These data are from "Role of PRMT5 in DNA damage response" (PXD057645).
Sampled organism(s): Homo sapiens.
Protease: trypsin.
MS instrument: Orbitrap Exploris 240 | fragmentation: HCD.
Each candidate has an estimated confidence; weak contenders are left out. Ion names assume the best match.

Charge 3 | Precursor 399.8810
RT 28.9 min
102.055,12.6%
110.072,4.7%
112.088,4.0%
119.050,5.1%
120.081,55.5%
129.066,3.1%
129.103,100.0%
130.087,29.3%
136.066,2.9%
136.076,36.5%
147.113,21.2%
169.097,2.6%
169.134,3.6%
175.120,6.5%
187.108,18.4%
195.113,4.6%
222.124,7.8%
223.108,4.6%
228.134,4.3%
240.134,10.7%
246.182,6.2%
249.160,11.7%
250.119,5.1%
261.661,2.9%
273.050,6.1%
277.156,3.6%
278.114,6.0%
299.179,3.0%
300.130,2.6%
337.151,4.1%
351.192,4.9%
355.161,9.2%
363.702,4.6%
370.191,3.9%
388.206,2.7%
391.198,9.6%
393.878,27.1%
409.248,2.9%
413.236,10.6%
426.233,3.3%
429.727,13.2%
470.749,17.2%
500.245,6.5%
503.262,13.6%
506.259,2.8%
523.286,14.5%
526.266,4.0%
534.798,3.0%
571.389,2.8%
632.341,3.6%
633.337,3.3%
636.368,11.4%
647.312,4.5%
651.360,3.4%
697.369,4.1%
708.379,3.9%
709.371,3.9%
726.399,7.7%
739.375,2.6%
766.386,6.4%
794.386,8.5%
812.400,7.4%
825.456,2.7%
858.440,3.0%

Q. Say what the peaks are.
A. 102.055 is a1 | 112.088 is imm R-17 | 120.081 is imm F | 129.103 is y1-18 | 130.087 is y1-17 | 147.113 is y1 | 240.134 is b2-18 | 277.156 is y2-17 | 299.179 is y4(2+) | 355.161 is b3-18 | 363.702 is y5(2+) | 370.191 is b6-18(2+) | 393.878 is prec-18(3+) | 413.236 is y6(2+) | 470.749 is y7(2+) | 500.245 is int. DVER | 526.266 is b8(2+) | 534.798 is y8(2+) | 708.379 is y5-18 | 709.371 is y5-17 | 726.399 is y5 | 739.375 is b6-18 | 825.456 is y6

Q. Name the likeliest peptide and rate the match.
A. EKDVERFFK (confidence 99%)

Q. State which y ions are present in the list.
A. y1, y4, y5, y6, y7 and y8.

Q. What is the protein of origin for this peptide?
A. Serine/arginine-rich splicing factor 5 (SRSF5, Q13243), residues 17 to 25.

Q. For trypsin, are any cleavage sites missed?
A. 2, namely after K2 and R6.